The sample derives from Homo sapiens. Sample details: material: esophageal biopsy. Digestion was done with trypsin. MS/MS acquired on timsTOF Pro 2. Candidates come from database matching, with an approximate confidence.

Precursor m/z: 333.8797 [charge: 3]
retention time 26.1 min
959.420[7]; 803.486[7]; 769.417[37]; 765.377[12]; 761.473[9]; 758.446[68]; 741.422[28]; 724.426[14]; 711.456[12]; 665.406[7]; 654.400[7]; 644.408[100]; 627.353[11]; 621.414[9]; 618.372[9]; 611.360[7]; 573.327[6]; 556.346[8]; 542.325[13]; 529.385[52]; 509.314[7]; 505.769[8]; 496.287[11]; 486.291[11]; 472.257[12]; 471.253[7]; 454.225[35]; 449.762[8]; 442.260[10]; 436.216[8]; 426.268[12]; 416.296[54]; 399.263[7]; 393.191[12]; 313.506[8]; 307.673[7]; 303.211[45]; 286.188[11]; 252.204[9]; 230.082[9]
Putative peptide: KLNDLIKR (prob. 99%)
Modified residues: none
Chemical formula: C44H82N14O12
Monoisotopic mass: 998.6237 Da
Bond coverage: 5 of 7
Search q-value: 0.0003
Neutral mass: 998.617 Da
Residues whose order the peaks leave open: K1-L2, K7-R8
Ions assigned:
y5 644.408
y6 758.446
y3 416.296
y4 529.385
y2 303.211
b4-NH3 454.225
y6-NH3 741.422
y2-NH3 286.188
y3-NH3 399.263
b4 471.253